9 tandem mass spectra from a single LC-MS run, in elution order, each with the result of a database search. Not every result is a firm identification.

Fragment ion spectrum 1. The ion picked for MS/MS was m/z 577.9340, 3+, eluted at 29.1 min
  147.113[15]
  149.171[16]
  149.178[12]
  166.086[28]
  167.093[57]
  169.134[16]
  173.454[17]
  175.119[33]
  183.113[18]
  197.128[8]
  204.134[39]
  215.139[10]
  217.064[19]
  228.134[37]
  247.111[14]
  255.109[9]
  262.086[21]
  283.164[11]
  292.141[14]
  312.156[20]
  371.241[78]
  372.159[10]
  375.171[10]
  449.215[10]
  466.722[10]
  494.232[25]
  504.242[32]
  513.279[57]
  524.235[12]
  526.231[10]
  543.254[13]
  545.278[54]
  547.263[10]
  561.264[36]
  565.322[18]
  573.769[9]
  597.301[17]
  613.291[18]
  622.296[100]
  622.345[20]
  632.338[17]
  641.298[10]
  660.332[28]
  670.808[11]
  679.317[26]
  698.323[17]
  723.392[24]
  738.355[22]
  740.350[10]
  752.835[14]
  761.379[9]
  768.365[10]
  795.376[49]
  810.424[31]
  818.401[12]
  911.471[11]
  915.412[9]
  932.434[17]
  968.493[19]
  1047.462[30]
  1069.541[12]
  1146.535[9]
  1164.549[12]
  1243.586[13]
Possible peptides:
  GAVM[Oxidation]NPVDHPHGGGE[Carbamidomethyl]GK	20%
  GAVM[Oxidation]NPVDHPH[Carbamidomethyl]GGGEGK	10%
  another sequence or form	70%
Neutral mass: 1730.780 Da
Fragment assignments (top candidate): y1 = 147.113, y2 = 204.134, y5 = 504.242, y6 = 561.264, y7 = 698.323, y8 = 795.376, y9 = 932.434, y9++ = 466.722, y10 = 1047.462, y10++ = 524.235, y11 = 1146.535, y11++ = 573.769, y12 = 1243.586, y12++ = 622.296, y13++ = 679.317, y14++ = 752.835, b3 = 228.134, b4 = 375.171, y6-H2O = 543.254, y9-NH3 = 915.412, y12-H2O++ = 613.291, y13-NH3++ = 670.808, b12-CH4SO = 1164.549, internal PHG = 292.141, internal PVD = 312.156, internal PVDH = 449.215

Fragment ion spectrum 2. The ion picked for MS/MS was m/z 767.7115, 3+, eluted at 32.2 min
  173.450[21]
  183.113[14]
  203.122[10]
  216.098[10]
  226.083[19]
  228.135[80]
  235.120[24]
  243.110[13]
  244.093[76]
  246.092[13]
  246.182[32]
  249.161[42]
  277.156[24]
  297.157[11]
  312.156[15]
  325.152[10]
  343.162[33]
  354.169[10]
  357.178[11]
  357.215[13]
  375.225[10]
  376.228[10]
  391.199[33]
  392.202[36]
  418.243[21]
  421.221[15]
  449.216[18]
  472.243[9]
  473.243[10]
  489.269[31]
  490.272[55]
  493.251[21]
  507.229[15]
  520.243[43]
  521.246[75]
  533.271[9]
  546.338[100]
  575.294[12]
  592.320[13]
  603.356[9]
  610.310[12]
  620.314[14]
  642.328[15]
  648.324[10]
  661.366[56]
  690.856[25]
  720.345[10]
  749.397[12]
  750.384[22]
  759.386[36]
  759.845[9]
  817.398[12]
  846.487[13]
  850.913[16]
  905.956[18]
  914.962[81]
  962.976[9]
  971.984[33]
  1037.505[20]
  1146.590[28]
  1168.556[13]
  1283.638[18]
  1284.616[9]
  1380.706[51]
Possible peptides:
  GAVMNPVDHPHGGGEGKN[Deamidated]SVGRK	90%
Calculated monoisotopic mass: 2300.1080 Da
Neutral mass: 2300.113 Da
Fragment assignments: y5 = 546.338, y6 = 661.366, y8 = 846.487, y12 = 1146.590, y13++ = 642.328, y14 = 1380.706, y14++ = 690.856, y15++ = 759.386, y18++ = 914.962, y19++ = 971.984, y20++ = 1037.505, b3 = 228.135, y15-H2O++ = 750.384, y18-H2O++ = 905.956, y19-H2O++ = 962.976, internal GGE-H2O = 226.083, internal GGE = 244.093, internal PVD = 312.156, internal PVDH = 449.216

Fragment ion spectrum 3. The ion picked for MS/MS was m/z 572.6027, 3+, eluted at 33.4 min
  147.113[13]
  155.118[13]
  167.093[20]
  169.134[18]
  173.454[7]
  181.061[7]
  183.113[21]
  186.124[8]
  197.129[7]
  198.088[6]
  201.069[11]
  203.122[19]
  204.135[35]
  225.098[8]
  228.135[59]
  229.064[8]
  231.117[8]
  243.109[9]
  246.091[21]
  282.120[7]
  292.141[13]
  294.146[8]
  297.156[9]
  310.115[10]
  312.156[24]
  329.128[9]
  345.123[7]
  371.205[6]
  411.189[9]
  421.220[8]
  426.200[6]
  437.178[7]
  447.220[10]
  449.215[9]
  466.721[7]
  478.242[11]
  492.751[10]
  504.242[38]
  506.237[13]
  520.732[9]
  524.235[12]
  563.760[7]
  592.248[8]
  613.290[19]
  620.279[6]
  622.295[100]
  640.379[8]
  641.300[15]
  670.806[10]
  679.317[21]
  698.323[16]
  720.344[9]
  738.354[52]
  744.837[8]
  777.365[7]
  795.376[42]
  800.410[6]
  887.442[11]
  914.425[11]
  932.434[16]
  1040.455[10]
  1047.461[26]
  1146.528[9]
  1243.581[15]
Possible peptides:
  GAVMNPVDH[Carbamidomethyl]PHGGGEGK	35%
  GAVMNPVDHPH[Carbamidomethyl]GGGEGK	35%
  another sequence or form	30%
Neutral mass: 1714.786 Da
Fragment assignments (top candidate): y1 = 147.113, y2 = 204.135, y3++ = 167.093, y5 = 447.220, y6 = 504.242, y7 = 641.300, y8 = 738.354, y9 = 932.434, y9++ = 466.721, y10 = 1047.461, y10++ = 524.235, y11 = 1146.528, y12 = 1243.581, y12++ = 622.295, y13++ = 679.317, y14++ = 744.837, b3 = 228.135, y2-H2O = 186.124, y8-H2O = 720.344, y9-H2O = 914.425, y12-H2O++ = 613.290, y13-NH3++ = 670.806, internal PV-CO = 169.134, internal PV = 197.129, internal VM-CO = 203.122, internal VM = 231.117, internal MN = 246.091, internal DH[Carbamidomethyl]-CO = 282.120, internal H[Carbamidomethyl]P = 292.141, internal DH[Carbamidomethyl] = 310.115, internal PVD = 312.156, internal NPVD = 426.200, internal PVDH[Carbamidomethyl] = 506.237

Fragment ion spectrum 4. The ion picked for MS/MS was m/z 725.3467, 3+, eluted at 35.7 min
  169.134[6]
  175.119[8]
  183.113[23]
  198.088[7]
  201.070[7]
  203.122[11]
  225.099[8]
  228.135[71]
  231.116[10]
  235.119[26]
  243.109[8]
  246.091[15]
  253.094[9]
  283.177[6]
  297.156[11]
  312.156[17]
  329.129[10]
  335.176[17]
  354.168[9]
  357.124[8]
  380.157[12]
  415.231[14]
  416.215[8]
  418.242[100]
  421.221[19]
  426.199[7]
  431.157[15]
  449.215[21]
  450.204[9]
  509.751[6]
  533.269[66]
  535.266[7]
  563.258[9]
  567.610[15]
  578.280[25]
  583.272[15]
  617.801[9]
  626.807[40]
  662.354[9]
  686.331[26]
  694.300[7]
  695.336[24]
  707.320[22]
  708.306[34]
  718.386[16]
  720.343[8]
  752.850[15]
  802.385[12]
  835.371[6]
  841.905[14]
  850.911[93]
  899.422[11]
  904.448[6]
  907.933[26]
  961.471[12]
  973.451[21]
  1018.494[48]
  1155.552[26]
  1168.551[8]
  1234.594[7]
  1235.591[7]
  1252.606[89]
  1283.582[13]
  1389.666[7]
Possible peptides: no confident match
Neutral mass: 2173.018 Da

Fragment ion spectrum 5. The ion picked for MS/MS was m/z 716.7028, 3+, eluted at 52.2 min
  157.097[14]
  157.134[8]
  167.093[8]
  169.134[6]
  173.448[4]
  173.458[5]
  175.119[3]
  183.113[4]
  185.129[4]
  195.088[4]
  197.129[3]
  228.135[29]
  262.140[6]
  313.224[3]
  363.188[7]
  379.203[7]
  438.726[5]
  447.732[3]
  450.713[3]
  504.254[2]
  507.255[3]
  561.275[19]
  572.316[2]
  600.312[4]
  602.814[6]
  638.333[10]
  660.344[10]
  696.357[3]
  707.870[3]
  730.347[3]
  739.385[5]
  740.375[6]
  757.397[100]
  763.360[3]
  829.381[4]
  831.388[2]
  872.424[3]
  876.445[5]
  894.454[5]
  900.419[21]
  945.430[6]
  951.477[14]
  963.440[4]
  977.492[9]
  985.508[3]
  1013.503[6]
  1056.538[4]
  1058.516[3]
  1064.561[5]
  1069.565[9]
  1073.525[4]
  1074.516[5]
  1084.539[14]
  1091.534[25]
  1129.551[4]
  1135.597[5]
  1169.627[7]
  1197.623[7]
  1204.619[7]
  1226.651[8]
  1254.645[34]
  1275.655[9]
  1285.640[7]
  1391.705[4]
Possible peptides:
  ERTNVN[Deamidated]GGAIALGHPVGASGNR	90%
Calculated monoisotopic mass: 2147.0832 Da
Neutral mass: 2147.087 Da
Fragment assignments: y1 = 175.119, y5 = 504.254, y6 = 561.275, y7 = 660.344, y8 = 757.397, y8++ = 379.203, y9 = 894.454, y9++ = 447.732, y10 = 951.477, y11 = 1064.561, y12 = 1135.597, b5 = 600.312, b8 = 829.381, b9 = 900.419, b9++ = 450.713, b10 = 1013.503, b10++ = 507.255, b11 = 1084.539, b12 = 1197.623, b13 = 1254.645, b14 = 1391.705, b14++ = 696.357, y8-H2O = 739.385, y8-NH3 = 740.375, y9-H2O = 876.445, y9-H2O++ = 438.726, a5 = 572.316, a9 = 872.424, a10 = 985.508, a11 = 1056.538, a12 = 1169.627, a13 = 1226.651, internal VG = 157.097, internal AI-CO = 157.134, internal GH-CO = 167.093, internal PV-CO = 169.134, internal AI = 185.129, internal GH = 195.088, internal PV = 197.129, internal VGA = 228.135

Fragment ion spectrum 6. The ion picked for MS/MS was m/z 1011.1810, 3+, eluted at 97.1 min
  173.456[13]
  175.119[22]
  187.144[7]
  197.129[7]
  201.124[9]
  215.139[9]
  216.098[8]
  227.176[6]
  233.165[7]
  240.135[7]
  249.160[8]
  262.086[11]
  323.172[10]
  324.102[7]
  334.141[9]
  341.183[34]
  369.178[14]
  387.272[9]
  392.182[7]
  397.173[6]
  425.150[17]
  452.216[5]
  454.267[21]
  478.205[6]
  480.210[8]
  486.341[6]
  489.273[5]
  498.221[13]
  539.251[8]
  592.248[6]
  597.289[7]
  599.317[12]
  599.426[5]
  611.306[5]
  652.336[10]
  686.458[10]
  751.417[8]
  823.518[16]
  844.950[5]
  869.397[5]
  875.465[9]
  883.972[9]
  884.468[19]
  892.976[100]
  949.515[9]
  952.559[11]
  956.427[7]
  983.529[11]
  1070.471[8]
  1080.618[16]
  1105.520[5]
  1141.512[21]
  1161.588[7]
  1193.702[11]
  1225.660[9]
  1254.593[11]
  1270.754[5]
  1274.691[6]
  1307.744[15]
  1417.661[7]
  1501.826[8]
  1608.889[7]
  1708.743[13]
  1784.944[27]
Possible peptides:
  LTN[Ammonia-loss]GIEVTC[Carbamidomethyl]YIPGEGHNLQEHSIVLVR	70%
  another sequence or form	30%
Neutral mass: 3030.521 Da
Fragment assignments: y1 = 175.119, y3 = 387.272, y4 = 486.341, y5 = 599.426, y6 = 686.458, y7 = 823.518, y8 = 952.559, y9 = 1080.618, y10 = 1193.702, y11 = 1307.744, y13 = 1501.826, y13++ = 751.417, y16 = 1784.944, y16++ = 892.976, y17++ = 949.515, y20++ = 1161.588, b2 = 215.139, b4 = 369.178, b6 = 611.306, y16-H2O++ = 883.972, y16-NH3++ = 884.468, b2-H2O = 197.129, a2 = 187.144, a4 = 341.183, internal VT = 201.124, internal TC[Carbamidomethyl] = 262.086, internal C[Carbamidomethyl]Y = 324.102, internal N[Ammonia-loss]GIE = 397.173, internal TC[Carbamidomethyl]Y = 425.150, internal PGEGH = 478.205, internal PGEGHN = 592.248

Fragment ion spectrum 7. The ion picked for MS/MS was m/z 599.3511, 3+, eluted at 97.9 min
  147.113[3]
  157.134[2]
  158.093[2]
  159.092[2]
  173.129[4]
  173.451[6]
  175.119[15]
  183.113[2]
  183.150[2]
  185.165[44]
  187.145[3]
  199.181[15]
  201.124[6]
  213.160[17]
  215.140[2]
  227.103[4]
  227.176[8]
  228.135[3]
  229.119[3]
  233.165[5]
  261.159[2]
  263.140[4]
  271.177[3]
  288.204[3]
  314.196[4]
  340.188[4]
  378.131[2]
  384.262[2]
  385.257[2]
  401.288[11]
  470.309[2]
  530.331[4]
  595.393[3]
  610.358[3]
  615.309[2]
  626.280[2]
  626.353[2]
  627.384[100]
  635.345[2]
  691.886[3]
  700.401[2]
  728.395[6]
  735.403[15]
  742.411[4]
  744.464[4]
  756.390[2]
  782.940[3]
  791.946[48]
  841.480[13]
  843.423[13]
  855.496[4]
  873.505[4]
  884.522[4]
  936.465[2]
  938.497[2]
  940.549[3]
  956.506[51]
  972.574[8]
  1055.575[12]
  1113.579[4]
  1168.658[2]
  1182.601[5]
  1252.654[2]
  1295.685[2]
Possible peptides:
  IVISLREEIDPELIR via the M+1 peak	99%
Calculated monoisotopic mass: 1794.0251 Da
Neutral mass: 1795.031 Da (M+1 peak)
Fragment assignments: y1 = 175.119, y2 = 288.204, y3 = 401.288, y4 = 530.331, y5 = 627.384, y5++ = 314.196, y6 = 742.411, y7 = 855.496, y9 = 1113.579, y10++ = 635.345, y11++ = 691.886, y12++ = 735.403, y13++ = 791.946, y14++ = 841.480, b2 = 213.160, b8 = 940.549, b10 = 1168.658, y1-NH3 = 158.093, y2-NH3 = 271.177, y3-NH3 = 384.262, y5-NH3 = 610.358, y10-NH3 = 1252.654, y13-H2O++ = 782.940, a2 = 185.165, internal IS-CO = 173.129, internal IS-H2O = 183.113, internal LI-CO = 199.181, internal IS = 201.124, internal PE = 227.103, internal LI = 227.176, internal ID = 229.119, internal PEL = 340.188, internal ISLR = 470.309

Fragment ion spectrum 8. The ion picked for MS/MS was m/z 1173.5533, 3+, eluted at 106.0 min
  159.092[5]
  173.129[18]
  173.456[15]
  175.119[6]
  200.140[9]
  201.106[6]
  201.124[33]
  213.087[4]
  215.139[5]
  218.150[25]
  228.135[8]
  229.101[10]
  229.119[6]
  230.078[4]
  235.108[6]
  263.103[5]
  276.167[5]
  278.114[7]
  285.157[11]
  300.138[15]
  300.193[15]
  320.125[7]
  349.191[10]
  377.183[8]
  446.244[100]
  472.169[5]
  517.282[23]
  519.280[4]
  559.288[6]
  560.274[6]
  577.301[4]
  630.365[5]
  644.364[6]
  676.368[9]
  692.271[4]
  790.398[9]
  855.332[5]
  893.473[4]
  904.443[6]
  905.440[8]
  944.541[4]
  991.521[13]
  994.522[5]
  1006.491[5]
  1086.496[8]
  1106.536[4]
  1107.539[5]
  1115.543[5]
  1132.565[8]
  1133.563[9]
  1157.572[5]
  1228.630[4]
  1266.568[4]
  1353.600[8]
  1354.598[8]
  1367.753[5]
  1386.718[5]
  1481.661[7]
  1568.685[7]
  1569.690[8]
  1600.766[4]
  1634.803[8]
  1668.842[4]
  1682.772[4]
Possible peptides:
  TVVYNVNDNVLDGSETVISGASC[Carbamidomethyl]TTNC[Carbamidomethyl]LAPM[Oxidation]AK via the M+2 peak	55%
  another sequence or form	45%
Neutral mass: 3517.638 Da (M+2 peak)
Fragment assignments: y2 = 218.150, b2 = 201.124, b3 = 300.193, b5 = 577.301, b6 = 676.368, b8 = 905.440, y2-H2O = 200.140, b5-H2O = 559.288, b5-NH3 = 560.274, a2 = 173.129, internal VYN = 377.183

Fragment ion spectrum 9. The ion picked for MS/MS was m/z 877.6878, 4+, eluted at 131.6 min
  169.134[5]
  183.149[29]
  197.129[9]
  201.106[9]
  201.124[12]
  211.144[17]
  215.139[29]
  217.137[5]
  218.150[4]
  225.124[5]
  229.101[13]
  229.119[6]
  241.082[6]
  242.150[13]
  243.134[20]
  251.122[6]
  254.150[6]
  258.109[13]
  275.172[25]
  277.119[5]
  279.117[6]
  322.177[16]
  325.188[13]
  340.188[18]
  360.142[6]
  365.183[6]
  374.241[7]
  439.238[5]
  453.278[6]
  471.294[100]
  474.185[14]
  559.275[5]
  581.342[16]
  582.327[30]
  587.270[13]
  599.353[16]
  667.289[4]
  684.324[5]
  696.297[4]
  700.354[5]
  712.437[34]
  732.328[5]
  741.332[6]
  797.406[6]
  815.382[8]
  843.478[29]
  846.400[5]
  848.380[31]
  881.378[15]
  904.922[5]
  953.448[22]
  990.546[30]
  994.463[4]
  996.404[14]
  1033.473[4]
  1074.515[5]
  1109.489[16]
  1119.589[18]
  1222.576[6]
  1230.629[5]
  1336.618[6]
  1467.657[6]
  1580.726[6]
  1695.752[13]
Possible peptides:
  ELPLPMMNILN[Deamidated]GGAHADSAVDLQEFMIQPVGAK	70%
  ELPLPMMN[Deamidated]ILNGGAHADSAVDLQEFMIQPVGAK	15%
Neutral mass: 3506.722 Da
Fragment assignments (top candidate): y2 = 218.150, y3 = 275.172, y4 = 374.241, y5 = 471.294, y6 = 599.353, y7 = 712.437, y8 = 843.478, y9 = 990.546, y10 = 1119.589, b2 = 243.134, b3 = 340.188, b21++ = 1074.515, y2-NH3 = 201.124, y6-NH3 = 582.327, y11-NH3 = 1230.629, b2-H2O = 225.124, b3-H2O = 322.177, a2 = 215.139, internal PV-CO = 169.134, internal LP-CO = 183.149, internal PV = 197.129, internal PM-CO = 201.106, internal LP = 211.144, internal PM = 229.101, internal LN[Deamidated] = 229.119, internal LQ = 242.150, internal FM-CO = 251.122, internal PVG = 254.150, internal QE = 258.109, internal EF = 277.119, internal FM = 279.117, internal QPV = 325.188, internal PMM = 360.142, internal PLPM = 439.238, internal PMMN = 474.185, internal PMMNI = 587.270, internal PLPMMN = 684.324, internal PMMNIL = 700.354

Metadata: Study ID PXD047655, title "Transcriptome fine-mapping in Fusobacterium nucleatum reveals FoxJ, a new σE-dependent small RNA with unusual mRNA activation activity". The sample was obtained from Fusobacterium nucleatum subsp. nucleatum ATCC 23726. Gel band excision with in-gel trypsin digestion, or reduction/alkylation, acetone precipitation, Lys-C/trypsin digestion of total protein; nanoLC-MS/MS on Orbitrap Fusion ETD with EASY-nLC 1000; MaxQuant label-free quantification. The sample: strain: ATCC 23726; material: cells; genome: NZ_CP028109.1. Proteins were proteolysed with trypsin. Note that the data were acquired on Orbitrap Fusion with HCD fragmentation.